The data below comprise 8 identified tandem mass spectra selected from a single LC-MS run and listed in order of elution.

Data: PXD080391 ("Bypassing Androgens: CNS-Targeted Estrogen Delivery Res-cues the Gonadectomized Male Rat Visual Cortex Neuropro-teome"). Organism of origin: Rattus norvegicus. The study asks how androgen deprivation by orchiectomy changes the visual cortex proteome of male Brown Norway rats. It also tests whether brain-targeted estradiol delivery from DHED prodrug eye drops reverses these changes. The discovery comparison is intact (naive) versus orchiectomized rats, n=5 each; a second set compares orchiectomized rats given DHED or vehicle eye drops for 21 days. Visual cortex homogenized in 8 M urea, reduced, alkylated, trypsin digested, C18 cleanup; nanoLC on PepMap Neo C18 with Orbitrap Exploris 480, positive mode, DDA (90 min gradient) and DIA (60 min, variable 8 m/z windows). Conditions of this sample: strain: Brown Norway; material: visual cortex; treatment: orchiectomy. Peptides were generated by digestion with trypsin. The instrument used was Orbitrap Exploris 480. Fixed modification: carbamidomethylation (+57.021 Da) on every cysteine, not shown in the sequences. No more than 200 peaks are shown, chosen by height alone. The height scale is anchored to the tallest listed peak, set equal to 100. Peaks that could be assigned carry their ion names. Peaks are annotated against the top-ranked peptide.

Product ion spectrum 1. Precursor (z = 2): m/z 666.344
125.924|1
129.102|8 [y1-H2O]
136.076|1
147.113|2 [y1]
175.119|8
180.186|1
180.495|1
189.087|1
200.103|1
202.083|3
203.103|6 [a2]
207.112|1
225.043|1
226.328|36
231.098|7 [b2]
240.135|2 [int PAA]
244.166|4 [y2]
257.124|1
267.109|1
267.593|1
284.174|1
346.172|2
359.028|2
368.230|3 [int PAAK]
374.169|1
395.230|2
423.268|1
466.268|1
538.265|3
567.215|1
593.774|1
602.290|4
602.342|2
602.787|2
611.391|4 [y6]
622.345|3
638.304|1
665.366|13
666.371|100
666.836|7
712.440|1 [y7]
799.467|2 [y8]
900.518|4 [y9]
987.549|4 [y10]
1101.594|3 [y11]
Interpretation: TENSTSTPAAKPK [99%]

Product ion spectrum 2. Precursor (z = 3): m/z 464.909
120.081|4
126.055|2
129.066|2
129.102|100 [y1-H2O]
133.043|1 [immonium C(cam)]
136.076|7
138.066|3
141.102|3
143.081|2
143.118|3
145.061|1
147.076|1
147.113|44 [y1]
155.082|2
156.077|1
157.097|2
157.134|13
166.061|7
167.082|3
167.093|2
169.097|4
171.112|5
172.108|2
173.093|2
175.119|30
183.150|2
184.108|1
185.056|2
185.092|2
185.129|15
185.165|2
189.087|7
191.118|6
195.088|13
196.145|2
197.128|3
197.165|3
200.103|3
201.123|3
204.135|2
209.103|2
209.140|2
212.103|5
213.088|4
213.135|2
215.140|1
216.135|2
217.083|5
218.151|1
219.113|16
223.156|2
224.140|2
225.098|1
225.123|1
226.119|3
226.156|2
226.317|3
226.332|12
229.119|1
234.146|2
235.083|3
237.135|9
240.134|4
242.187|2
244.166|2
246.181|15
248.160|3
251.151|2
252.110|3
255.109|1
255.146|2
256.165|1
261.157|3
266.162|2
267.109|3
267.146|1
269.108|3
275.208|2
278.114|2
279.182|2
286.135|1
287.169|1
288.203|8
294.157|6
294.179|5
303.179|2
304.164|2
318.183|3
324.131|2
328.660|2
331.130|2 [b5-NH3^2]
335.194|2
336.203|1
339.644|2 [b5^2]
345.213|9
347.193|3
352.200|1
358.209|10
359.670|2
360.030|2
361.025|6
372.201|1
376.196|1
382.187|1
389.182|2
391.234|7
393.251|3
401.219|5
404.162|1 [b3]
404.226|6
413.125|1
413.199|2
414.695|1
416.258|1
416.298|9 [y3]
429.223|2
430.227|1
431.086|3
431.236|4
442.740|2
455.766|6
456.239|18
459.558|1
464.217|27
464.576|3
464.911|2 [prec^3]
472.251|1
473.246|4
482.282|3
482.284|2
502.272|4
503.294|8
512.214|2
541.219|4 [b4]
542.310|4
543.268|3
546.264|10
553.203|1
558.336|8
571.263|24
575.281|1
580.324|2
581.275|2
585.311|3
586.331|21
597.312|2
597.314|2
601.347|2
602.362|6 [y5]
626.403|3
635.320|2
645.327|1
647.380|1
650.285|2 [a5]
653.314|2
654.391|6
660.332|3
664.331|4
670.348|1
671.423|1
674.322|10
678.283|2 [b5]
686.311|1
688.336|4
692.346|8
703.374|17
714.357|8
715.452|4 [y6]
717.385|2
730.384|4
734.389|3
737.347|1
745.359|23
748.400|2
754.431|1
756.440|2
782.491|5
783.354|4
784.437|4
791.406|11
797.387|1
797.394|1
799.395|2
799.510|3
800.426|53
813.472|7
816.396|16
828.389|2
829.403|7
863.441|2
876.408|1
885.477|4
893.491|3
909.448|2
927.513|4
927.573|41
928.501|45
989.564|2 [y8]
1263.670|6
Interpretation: KCDHHIADLRK [90%]
Likely co-fragmented peptide: HGVYNPNK, charge 2, m/z 464.74; its peaks: 195.088 [b2], 261.157 [y2], 294.157 [b3], 358.209 [y3], 472.251 [y4], 571.263 [b5], 791.406 [y7]

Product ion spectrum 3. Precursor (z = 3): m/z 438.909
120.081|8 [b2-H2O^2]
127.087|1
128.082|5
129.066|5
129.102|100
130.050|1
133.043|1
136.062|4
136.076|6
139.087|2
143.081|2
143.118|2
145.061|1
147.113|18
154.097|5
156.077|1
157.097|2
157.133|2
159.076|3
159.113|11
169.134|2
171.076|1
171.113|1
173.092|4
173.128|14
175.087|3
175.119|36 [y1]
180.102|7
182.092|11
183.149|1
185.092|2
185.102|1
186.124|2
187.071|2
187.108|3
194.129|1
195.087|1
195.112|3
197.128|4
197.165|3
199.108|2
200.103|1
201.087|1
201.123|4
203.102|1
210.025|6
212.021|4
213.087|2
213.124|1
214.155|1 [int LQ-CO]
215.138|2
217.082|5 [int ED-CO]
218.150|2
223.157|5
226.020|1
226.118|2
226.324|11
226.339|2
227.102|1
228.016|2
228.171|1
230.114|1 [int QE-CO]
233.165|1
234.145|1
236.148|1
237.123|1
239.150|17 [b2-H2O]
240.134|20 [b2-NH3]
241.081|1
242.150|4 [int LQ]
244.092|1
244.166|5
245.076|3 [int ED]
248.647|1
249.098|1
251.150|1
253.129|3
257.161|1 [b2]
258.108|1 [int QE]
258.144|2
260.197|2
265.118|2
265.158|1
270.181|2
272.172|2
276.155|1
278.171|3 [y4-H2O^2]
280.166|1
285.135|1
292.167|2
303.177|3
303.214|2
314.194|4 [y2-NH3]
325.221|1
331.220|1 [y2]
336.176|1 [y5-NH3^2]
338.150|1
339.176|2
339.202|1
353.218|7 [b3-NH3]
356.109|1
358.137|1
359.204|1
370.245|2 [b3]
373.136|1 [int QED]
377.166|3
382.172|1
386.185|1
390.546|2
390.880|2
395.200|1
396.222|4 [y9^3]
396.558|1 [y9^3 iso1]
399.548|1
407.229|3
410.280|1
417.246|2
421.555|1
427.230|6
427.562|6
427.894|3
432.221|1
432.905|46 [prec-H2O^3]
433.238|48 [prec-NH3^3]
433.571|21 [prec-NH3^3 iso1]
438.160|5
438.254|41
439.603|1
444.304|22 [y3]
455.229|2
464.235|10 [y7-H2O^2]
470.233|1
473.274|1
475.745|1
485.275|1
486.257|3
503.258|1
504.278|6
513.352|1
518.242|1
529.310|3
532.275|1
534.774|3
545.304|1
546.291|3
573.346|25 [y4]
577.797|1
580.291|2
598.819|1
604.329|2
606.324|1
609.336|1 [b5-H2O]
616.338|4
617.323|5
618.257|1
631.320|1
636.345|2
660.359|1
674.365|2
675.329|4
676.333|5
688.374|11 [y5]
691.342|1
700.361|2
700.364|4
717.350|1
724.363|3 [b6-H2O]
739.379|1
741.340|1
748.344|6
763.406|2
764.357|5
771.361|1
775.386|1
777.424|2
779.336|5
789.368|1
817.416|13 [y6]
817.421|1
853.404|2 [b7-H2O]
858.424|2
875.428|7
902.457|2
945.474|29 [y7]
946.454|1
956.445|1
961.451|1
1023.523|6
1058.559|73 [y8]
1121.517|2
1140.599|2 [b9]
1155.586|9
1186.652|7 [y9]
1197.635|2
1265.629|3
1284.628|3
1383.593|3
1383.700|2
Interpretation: QKLQEDEIRR [99%]

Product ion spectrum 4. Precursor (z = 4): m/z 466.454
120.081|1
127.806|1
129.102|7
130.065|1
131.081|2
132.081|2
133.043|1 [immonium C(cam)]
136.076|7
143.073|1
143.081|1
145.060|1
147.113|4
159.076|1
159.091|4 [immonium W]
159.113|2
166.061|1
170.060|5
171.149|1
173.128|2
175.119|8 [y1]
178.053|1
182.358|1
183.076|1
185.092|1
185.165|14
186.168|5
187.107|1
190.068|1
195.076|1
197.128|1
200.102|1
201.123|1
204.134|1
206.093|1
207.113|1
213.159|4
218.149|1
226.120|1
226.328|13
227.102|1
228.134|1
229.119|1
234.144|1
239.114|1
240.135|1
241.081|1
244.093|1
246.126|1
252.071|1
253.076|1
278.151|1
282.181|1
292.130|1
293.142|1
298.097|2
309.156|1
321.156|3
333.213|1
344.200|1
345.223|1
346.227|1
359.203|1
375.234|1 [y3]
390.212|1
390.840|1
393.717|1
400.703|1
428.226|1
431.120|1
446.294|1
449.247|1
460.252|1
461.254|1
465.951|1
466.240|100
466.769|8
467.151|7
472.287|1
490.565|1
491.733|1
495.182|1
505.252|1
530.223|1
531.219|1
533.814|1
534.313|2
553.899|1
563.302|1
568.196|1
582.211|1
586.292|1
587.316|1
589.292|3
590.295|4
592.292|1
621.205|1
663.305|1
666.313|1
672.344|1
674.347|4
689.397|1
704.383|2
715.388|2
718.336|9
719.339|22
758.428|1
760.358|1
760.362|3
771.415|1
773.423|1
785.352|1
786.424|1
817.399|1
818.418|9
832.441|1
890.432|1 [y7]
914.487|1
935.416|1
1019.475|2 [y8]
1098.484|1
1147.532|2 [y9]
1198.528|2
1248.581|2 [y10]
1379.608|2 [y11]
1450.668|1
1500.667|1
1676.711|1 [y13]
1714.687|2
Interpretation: WCHMTQEERDDSLR [90%]

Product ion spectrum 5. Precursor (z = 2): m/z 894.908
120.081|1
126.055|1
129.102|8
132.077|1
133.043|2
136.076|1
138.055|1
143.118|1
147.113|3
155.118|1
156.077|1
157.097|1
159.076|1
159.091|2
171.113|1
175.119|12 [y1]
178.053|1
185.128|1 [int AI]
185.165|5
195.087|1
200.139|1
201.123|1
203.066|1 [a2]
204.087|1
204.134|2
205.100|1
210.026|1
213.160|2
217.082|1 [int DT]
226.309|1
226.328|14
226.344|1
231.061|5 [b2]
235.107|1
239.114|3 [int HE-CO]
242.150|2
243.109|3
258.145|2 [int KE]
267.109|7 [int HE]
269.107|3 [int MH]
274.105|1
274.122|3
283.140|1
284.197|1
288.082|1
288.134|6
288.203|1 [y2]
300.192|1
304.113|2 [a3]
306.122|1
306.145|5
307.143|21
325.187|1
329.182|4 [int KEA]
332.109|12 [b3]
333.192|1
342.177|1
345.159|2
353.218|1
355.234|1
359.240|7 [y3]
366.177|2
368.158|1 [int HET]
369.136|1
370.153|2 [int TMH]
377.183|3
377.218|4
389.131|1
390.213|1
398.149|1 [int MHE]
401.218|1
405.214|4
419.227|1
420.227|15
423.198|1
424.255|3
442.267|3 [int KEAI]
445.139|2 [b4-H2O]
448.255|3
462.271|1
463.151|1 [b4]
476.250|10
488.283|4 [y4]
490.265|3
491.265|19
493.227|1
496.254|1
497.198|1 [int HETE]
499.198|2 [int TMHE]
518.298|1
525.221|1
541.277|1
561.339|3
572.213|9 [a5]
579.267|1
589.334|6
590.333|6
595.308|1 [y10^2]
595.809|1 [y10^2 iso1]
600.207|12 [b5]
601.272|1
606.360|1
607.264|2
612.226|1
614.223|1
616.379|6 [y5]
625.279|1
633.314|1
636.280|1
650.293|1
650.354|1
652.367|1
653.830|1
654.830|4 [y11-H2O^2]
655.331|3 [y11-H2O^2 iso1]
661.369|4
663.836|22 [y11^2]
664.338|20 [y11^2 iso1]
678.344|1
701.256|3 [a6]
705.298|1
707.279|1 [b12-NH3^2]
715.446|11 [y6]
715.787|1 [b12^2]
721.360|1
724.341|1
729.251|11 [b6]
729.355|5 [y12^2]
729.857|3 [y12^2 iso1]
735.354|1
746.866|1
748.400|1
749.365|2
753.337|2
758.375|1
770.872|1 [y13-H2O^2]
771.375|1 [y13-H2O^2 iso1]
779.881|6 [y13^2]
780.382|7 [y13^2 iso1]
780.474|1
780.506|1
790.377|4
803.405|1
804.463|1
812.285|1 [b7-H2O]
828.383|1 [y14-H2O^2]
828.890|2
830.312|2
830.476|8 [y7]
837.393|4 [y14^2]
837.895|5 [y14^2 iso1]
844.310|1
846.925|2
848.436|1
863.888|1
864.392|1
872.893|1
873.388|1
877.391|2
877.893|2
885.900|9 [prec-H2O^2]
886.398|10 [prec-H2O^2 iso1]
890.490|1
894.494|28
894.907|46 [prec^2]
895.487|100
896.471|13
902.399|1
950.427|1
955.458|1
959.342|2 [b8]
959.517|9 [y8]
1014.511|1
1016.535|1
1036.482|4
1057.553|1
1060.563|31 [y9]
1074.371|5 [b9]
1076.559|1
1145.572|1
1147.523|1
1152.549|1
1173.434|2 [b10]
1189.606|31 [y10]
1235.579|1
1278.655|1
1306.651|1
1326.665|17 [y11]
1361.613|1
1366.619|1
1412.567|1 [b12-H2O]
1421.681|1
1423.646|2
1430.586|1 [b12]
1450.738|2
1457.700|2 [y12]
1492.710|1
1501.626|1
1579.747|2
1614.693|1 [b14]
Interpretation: DDTMHETEDVKEAIR [99%]

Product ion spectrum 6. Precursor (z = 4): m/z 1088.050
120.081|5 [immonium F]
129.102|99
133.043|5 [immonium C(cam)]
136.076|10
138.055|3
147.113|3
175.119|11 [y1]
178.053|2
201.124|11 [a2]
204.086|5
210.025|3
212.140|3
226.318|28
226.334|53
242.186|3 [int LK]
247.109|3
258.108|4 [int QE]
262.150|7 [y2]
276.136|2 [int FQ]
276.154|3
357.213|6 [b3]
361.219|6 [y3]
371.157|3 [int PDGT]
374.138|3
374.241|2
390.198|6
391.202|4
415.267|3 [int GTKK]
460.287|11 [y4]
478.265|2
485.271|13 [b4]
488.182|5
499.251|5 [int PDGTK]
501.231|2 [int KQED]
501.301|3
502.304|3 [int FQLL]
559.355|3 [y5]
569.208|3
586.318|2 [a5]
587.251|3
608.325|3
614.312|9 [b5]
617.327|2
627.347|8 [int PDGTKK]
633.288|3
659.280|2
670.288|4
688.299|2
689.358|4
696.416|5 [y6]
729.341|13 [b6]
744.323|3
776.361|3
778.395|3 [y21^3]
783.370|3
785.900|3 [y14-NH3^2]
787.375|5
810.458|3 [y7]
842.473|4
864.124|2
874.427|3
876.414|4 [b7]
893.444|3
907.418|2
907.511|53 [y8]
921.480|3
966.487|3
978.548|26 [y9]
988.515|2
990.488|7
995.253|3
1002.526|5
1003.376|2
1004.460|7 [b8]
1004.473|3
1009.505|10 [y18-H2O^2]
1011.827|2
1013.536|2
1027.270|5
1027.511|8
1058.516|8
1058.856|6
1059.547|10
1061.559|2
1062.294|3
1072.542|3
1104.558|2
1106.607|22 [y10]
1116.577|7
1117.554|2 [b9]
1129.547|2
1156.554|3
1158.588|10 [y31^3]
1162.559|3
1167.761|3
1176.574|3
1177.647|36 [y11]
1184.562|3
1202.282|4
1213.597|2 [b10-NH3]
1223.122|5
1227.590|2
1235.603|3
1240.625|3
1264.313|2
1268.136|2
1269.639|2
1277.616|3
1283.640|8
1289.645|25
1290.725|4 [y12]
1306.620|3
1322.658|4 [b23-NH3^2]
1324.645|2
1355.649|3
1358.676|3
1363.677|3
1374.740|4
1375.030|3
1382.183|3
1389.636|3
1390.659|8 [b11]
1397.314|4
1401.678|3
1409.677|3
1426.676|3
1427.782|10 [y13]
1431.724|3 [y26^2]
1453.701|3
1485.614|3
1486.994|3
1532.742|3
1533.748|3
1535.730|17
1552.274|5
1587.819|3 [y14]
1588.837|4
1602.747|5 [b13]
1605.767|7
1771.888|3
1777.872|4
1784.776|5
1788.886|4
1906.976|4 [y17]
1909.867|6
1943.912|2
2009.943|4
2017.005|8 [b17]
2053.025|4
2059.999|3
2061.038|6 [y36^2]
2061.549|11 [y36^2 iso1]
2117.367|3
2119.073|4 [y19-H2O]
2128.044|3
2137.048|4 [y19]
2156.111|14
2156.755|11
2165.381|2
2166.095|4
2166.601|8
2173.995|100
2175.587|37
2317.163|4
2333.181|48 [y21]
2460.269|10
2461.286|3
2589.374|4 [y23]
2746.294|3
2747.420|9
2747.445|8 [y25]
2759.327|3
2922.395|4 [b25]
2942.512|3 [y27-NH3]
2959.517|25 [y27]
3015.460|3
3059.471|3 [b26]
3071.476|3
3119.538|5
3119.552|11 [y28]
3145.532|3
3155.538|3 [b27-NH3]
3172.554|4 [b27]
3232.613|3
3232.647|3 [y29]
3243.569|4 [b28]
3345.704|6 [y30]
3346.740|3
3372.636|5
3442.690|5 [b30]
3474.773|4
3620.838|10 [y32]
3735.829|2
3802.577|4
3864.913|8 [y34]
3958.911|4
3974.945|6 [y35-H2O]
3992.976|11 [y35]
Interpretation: DLKQEDFQLLCPDGTKKPVTEFATCHLAQAPNHVVVSR [99%]

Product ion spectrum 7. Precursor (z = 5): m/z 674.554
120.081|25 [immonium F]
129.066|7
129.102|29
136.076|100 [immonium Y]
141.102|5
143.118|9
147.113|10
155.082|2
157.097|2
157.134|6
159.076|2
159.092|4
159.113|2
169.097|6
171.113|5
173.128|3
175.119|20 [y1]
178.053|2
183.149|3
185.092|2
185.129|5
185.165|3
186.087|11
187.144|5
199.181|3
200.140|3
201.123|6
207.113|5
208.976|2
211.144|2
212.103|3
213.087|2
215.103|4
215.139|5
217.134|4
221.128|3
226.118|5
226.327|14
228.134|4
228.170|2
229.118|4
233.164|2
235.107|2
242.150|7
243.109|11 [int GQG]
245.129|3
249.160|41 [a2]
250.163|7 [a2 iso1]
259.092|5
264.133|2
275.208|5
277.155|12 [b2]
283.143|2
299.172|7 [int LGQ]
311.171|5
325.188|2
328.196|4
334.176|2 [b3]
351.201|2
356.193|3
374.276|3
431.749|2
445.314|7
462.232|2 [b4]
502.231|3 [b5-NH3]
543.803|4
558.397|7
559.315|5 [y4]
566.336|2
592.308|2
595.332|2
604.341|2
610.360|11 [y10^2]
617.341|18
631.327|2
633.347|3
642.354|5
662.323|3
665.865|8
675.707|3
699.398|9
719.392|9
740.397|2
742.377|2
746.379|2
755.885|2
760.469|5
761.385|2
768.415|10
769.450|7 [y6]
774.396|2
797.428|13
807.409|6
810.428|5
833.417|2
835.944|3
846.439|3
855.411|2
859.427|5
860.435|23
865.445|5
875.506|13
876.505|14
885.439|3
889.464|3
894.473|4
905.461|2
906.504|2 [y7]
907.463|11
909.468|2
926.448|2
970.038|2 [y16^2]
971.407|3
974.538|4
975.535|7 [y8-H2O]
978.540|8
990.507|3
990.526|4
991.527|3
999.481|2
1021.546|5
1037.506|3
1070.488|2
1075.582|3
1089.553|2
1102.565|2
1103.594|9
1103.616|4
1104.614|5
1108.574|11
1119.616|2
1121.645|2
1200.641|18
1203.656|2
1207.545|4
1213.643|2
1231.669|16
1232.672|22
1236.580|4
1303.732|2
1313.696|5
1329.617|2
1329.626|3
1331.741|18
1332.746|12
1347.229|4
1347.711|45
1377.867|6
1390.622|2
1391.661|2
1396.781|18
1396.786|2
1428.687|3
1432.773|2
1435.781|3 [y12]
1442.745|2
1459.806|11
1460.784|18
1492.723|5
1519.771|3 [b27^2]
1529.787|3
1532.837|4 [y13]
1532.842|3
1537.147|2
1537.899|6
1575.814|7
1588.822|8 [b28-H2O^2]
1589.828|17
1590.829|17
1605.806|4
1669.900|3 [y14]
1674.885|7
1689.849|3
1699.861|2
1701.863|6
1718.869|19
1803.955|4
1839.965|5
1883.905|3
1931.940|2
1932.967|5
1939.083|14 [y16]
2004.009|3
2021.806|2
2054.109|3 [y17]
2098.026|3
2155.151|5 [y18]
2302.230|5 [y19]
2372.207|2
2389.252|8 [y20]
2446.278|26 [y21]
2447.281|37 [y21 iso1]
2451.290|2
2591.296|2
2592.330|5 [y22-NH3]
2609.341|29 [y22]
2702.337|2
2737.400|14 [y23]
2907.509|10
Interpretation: YLGQGLQYGSFTDLRHPTDLLSHPLPMRR [99%]
Likely co-fragmented peptide: LNQNLNDVLVSLEKQHGSNTFTVK, charge 4, m/z 675.36; its peaks: 147.113 [y1], 228.134 [b2], 356.193 [b3], 990.507 [y9], 1575.814 [y14], 1674.885 [y15]

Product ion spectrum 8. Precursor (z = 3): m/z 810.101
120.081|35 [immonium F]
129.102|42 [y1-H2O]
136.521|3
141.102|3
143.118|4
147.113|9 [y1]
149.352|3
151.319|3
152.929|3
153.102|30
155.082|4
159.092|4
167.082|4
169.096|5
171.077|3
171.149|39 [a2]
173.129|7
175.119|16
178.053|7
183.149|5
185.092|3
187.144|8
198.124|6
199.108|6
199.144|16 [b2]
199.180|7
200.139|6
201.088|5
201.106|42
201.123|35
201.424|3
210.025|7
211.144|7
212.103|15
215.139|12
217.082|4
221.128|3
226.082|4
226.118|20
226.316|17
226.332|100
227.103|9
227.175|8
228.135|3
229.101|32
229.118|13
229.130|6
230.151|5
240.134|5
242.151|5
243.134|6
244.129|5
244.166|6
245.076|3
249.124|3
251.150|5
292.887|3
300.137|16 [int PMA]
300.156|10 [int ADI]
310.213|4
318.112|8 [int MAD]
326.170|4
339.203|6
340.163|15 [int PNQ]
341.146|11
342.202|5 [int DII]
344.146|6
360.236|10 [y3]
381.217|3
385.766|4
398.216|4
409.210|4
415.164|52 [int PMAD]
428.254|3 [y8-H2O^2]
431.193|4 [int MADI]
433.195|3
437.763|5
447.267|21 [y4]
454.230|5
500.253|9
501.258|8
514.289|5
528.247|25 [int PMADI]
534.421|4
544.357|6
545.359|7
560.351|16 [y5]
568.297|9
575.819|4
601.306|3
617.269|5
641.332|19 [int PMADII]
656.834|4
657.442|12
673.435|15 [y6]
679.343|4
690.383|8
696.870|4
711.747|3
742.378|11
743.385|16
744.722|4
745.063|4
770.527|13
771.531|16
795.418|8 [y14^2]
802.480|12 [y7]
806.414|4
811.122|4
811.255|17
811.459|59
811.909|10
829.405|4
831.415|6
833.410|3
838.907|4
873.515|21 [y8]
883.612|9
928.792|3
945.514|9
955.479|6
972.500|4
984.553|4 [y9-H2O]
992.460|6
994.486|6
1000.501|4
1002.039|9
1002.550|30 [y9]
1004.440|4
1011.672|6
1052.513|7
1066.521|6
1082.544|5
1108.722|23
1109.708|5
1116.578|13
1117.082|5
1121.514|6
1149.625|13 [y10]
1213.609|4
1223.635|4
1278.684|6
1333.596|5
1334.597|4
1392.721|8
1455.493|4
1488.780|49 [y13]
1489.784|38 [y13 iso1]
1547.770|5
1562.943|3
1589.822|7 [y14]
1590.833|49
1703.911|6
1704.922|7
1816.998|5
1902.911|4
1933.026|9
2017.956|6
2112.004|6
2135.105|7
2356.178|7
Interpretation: VVPMADIITPNQFEAELLSGRK [99%]